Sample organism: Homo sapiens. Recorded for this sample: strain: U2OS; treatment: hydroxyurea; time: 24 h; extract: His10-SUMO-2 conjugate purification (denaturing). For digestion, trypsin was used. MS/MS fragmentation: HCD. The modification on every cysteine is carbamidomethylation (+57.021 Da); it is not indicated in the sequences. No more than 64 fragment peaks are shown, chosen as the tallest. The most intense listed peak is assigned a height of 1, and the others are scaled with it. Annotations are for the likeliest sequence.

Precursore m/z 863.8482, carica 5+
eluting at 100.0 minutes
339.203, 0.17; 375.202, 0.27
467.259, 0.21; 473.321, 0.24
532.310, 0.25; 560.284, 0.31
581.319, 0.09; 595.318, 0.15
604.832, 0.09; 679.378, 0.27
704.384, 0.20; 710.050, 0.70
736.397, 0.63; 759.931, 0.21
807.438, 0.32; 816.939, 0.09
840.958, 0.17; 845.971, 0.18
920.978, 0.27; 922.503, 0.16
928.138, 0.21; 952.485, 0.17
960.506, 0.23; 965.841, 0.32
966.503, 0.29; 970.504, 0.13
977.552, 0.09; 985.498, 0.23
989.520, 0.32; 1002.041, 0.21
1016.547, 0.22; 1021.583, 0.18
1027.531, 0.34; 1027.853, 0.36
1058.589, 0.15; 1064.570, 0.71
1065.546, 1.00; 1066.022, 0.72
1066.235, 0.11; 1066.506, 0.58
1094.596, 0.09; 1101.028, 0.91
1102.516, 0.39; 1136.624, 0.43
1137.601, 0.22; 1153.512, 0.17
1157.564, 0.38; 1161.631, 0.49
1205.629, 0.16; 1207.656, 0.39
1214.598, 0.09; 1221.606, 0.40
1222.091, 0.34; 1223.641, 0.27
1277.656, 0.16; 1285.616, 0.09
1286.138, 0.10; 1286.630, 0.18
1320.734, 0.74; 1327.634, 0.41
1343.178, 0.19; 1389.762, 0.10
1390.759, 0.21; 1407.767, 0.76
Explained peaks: 532.31: y5, 736.40: y7, 807.44: y8, 977.55: y10, 1064.57: y11, 1161.63: y12, 581.32: y12++, 840.96: y16++, 920.98: y17++, 985.50: y18++, 1101.03: y20++, 1157.56: y21++, 1221.61: y22++, 1285.62: y23++, 679.38: b6, 922.50: b8, 1021.58: b9, 1136.62: b10, 1207.66: b11, 1320.73: b12, 1407.77: b13, 704.38: b13++, 816.94: b15++, 960.51: y10-NH3, 595.32: b11-H2O++, 1389.76: b13-H2O, 1390.76: b13-NH3, 339.20: int. PQL, 467.26: int. PQLQ
Putative peptide: LASFFLSRVDALSPQLQQLACECYSRLPSLGAGFSQGLK, 0.99
Mods: only the fixed ones
Formula: C192H304N52O57S2
Theoretical neutral mass: 4314.1929 Da
Mass error: +2.7 ppm
Intensity explained: 48%
Cleavages seen: 21 of 38
Source protein: Proline-, glutamic acid- and leucine-rich protein 1 (PELP1, Q8IZL8)
Location: 217-255
Precursor neutral mass: 4314.205 Da
Order not shown by the fragments: L1-L6, S7-R8, P14-Q15, A20-C21, Y24-L27, L30-G31, G33-F34, S35-K39